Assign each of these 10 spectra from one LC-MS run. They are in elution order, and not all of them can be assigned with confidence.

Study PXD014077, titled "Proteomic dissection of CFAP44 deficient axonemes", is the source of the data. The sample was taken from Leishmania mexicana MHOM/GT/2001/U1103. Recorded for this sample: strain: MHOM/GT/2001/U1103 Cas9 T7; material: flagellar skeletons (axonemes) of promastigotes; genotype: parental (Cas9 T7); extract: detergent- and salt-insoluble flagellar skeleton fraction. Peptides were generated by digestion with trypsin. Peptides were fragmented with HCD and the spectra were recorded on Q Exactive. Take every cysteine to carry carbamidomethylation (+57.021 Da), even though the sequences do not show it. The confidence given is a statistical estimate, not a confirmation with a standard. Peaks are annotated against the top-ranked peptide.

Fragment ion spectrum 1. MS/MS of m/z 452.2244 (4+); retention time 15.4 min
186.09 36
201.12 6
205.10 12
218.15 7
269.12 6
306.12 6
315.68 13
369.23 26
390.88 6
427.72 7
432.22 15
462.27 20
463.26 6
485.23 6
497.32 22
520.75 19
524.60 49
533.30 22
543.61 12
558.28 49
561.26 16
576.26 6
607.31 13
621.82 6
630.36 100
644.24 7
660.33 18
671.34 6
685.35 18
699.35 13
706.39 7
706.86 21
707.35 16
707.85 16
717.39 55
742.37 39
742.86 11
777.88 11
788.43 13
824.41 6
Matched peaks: 432.22: y_3 | 561.26: y_4 | 660.33: y_5 | 524.60: y_13^3+ | 558.28: y_14^3+ | 742.37: y_12-NH3^2+ | 777.88: y_13-NH3^2+ | 205.10: a_2
Suggested sequence: MTAAAQRREEVEQER as its M+2 isotope
Conf.: speculative
Runners-up: -

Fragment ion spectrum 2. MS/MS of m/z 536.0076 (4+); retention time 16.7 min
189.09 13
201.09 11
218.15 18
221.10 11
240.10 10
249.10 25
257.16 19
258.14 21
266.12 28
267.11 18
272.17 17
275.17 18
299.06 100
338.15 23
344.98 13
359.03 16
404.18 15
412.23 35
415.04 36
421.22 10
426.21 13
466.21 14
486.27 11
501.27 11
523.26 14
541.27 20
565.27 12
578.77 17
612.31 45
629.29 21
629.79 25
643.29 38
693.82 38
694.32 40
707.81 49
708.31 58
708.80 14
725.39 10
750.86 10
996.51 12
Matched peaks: 275.17: y_2 | 412.23: y_3 | 541.27: y_4 | 612.31: y_5 | 725.39: y_6 | 201.09: b_2 | 578.77: b_9^2+ | 643.29: b_10^2+ | 707.81: b_11^2+ | 257.16: y_2-H2O | 258.14: y_2-NH3 | 523.26: y_4-H2O | 338.15: internal AEH | 466.21: internal AEHQ | 708.31: b_11^2+ M+1
Suggested sequence: AEQERRQEEEELAEHQK as its M+2 isotope
Conf.: firm
Runners-up: -
Formula: C86H139N29O35
Bonds covered: 8 of 16
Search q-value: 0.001
Residues the ladder does not order: A1-E2, Q3-E9, Q16-K17

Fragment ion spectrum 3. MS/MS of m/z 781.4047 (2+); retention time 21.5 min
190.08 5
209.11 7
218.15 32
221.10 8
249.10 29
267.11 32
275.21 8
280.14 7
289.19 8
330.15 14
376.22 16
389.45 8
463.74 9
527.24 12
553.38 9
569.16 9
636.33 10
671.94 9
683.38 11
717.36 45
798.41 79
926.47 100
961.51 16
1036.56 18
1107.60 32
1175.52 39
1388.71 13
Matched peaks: 218.15: y_2 | 289.19: y_3 | 376.22: y_4 | 636.33: y_6 | 683.38: b_7 | 798.41: b_8 | 926.47: b_9 | 463.74: b_9^2+
Suggested sequence: AGTRPTVDQPYSAAK
Conf.: good
Runners-up: -
Formula: C67H108N20O23
Bonds covered: 6 of 14
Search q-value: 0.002
Residues the ladder does not order: A1-V7, P10-Y11, A14-K15

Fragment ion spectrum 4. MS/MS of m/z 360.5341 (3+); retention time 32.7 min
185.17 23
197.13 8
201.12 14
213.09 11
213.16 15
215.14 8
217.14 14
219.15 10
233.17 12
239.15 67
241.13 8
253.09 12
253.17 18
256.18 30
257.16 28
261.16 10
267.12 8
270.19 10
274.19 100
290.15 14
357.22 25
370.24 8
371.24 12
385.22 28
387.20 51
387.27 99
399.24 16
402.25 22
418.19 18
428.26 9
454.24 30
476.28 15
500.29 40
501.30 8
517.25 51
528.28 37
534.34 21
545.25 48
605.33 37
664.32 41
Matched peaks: 274.19: y_2 | 387.27: y_3 | 534.34: y_4 | 256.18: b_2 | 385.22: b_3 | 545.25: b_4 | 257.16: y_2-NH3 | 370.24: y_3-NH3 | 239.15: b_2-NH3 | 357.22: a_3 | 517.25: a_4 | 185.17: internal LV-CO | 213.16: internal LV | 233.17: internal FL-CO | 261.16: internal FL
Suggested sequence: VRECFLVR as its M+1 isotope
Conf.: firm
Runners-up: -
Formula: C47H79N15O12S
Bonds covered: 5 of 7
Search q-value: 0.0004
Residues the ladder does not order: V1-R2, V7-R8

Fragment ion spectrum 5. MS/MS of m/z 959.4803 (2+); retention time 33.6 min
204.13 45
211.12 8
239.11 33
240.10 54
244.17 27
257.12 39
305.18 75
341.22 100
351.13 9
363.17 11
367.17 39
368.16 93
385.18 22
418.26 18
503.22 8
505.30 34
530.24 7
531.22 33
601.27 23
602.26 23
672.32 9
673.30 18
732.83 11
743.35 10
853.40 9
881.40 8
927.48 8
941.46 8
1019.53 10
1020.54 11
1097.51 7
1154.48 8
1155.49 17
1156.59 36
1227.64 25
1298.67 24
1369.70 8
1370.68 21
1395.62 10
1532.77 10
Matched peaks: 204.13: y_2 | 305.18: y_3 | 418.26: y_4 | 505.30: y_5 | 1019.53: y_10 | 1156.59: y_11 | 1227.64: y_12 | 1298.67: y_13 | 1369.70: y_14 | 1532.77: y_15 | 257.12: b_2 | 385.18: b_3 | 239.11: b_2-H2O | 240.10: b_2-NH3 | 367.17: b_3-H2O | 368.16: b_3-NH3 | 530.24: b_4-H2O | 531.22: b_4-NH3 | 601.27: b_5-H2O | 602.26: b_5-NH3 | 743.35: b_7-H2O | 1154.48: b_11-NH3 | 1395.62: b_13-NH3 | 363.17: internal QYA | 1020.54: y_10 M+1 | 1155.49: b_11-NH3 M+1
Suggested sequence: QQQYAAAHGSELQSLTGK as its M+1 isotope
Conf.: firm
Runners-up: -
Formula: C81H129N25O29
Bonds covered: 11 of 17
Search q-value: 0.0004
Residues the ladder does not order: G9-Q13, G17-K18

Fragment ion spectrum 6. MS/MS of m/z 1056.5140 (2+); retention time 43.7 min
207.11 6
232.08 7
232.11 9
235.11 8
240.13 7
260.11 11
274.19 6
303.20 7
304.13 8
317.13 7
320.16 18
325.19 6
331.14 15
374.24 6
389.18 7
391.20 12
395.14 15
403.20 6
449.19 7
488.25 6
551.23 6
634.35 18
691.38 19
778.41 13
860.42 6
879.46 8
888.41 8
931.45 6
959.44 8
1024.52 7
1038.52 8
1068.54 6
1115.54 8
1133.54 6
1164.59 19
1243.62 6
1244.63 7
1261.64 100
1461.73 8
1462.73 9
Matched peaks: 303.20: y_3 | 374.24: y_4 | 634.35: y_6 | 691.38: y_7 | 778.41: y_8 | 879.46: y_9 | 1164.59: y_12 | 1261.64: y_13 | 1461.73: y_15 | 320.16: b_3 | 391.20: b_4 | 551.23: b_5 | 1243.62: y_13-H2O | 1244.63: y_13-NH3 | 207.11: internal YA-CO | 232.08: internal AC | 232.11: internal CV-CO | 235.11: internal YA | 260.11: internal CV | 331.14: internal ACV | 389.18: internal GPYA | 395.14: internal YAC | 488.25: internal PYAGV | 1462.73: y_15 M+1
Suggested sequence: GVYACVAEPPSTTSGPYAGVK as its M+1 isotope
Conf.: firm
Runners-up: -
Formula: C93H143N23O31S
Bonds covered: 12 of 20
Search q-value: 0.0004
Residues the ladder does not order: G1-Y3, A7-E8, P10-T12, P16-Y17, G19-K21

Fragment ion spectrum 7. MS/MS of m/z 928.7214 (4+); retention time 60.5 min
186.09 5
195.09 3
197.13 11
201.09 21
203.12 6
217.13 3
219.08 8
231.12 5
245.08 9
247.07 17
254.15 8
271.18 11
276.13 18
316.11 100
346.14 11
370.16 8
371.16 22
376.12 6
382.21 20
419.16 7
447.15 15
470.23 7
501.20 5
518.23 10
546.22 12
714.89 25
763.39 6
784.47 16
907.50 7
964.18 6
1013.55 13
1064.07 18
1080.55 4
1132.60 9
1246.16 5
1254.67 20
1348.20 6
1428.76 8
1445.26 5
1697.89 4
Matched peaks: 784.47: y_8 | 1428.76: y_13 | 714.89: y_13^2+ | 1013.55: y_20^2+ | 1064.07: y_21^2+ | 1132.60: y_22^2+ | 1254.67: y_24^2+ | 1445.26: y_28^2+ | 1697.89: y_32^2+ | 201.09: b_2 | 316.11: b_3 | 447.15: b_4 | 546.22: b_5 | 763.39: y_14-H2O^2+ | 1246.16: y_24-NH3^2+ | 419.16: a_4 | 518.23: a_5 | 186.09: internal GQ | 197.13: internal PV | 203.12: internal MV-CO | 219.08: internal DM-CO | 231.12: internal MV | 245.08: internal ED | 247.07: internal DM | 254.15: internal PVG | 276.13: internal FQ | 346.14: internal DMV | 376.12: internal EDM
Suggested sequence: AEDMVFQPVGQPFHTGGVVAVDTCVQRPLVATAGR as its M+2 isotope
Conf.: good
Runners-up: -
Formula: C162H257N47O49S2
Bonds covered: 11 of 34
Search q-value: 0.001
Residues the ladder does not order: A1-E2, F6-Q7, P8-Q11, P12-F13, G16-D22, T23-R27, P28-R35

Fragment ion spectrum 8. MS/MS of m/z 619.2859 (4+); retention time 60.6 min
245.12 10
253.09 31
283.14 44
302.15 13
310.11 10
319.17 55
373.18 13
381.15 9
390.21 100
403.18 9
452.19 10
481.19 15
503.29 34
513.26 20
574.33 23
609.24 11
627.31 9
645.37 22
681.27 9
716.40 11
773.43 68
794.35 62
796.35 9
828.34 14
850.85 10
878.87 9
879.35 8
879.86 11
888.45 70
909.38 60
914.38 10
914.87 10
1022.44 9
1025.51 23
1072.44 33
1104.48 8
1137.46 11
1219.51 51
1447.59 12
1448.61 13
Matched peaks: 319.17: y_3 | 390.21: y_4 | 503.29: y_5 | 574.33: y_6 | 645.37: y_7 | 716.40: y_8 | 773.43: y_9 | 888.45: y_10 | 1025.51: y_11 | 513.26: y_11^2+ | 627.31: y_13^2+ | 828.34: b_6 | 1104.48: b_8 | 1219.51: b_9 | 1447.59: b_11 | 878.87: b_14^2+ | 914.38: b_15^2+ | 245.12: y_2-NH3 | 302.15: y_3-NH3 | 373.18: y_4-NH3 | 283.14: a_2 | 253.09: internal HD | 310.11: internal HDG | 381.15: internal HDGA | 403.18: internal DMR | 481.19: internal DPMH | 609.24: internal PMHDGA | 1448.61: b_11 M+1
Suggested sequence: FYDMRDLYDPMHDGAAALAGSR as its M+2 isotope
Conf.: firm
Runners-up: -
Formula: C107H158N30O34S2
Bonds covered: 12 of 21
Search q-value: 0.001
Residues the ladder does not order: F1-D6, L7-Y8, P10-M11, G20-R22

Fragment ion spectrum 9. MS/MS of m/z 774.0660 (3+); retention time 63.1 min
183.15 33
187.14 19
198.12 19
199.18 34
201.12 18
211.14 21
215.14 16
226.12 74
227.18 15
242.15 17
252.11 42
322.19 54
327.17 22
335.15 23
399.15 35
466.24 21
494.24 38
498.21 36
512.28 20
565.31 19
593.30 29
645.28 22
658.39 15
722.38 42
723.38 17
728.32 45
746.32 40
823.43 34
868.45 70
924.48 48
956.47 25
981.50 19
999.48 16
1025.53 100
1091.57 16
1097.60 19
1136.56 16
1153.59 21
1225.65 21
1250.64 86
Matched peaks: 322.19: y_2 | 226.12: y_3^2+ | 722.38: y_6 | 823.43: y_7 | 924.48: y_8 | 1025.53: y_9 | 1153.59: y_10 | 1250.64: y_11 | 252.11: b_2 | 399.15: b_3 | 498.21: b_4 | 645.28: b_5 | 746.32: b_6 | 956.47: b_8 | 1136.56: y_10-NH3 | 335.15: b_3-CH4SO | 728.32: b_6-H2O | 183.15: internal PL-CO | 187.14: internal TL-CO | 199.18: internal LL-CO | 211.14: internal PL | 215.14: internal TL | 227.18: internal LL | 327.17: internal PQT
Suggested sequence: NHM[Oxidation]VFTPLLPQTTTGTLEFR as its M+1 isotope
Conf.: firm
Runners-up: -
Formula: C104H163N27O31S
Bonds covered: 14 of 19
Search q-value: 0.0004
Residues the ladder does not order: N1-H2, P7-L8, G15-L17, F19-R20

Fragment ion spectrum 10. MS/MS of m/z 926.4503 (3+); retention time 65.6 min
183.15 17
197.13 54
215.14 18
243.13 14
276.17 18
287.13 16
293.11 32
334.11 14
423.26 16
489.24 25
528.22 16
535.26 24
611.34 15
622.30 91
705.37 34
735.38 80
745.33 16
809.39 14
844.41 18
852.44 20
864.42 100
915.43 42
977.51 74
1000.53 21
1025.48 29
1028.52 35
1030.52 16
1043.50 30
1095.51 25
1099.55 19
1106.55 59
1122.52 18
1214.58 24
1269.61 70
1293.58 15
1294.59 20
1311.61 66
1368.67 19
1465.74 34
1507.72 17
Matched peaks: 276.17: y_2 | 535.26: y_4 | 622.30: y_5 | 735.38: y_6 | 864.42: y_7 | 977.51: y_8 | 1106.55: y_9 | 1269.61: y_10 | 1368.67: y_11 | 1465.74: y_12 | 287.13: b_4 | 705.37: b_8 | 852.44: b_9 | 1095.51: b_12 | 1311.61: b_14 | 1507.72: b_16 | 1293.58: b_14-H2O | 197.13: internal PV | 215.14: internal EL-CO | 243.13: internal EL | 293.11: internal YE | 489.24: internal EPVY | 1294.59: b_14-H2O M+1
Suggested sequence: AGASPLAHFGADSEPVYELELSCVTR as its M+1 isotope
Conf.: firm
Runners-up: -
Formula: C121H186N32O41S
Bonds covered: 14 of 25
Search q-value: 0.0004
Residues the ladder does not order: A1-S4, P5-H8, G10-D12, S13-E14, C23-V24, T25-R26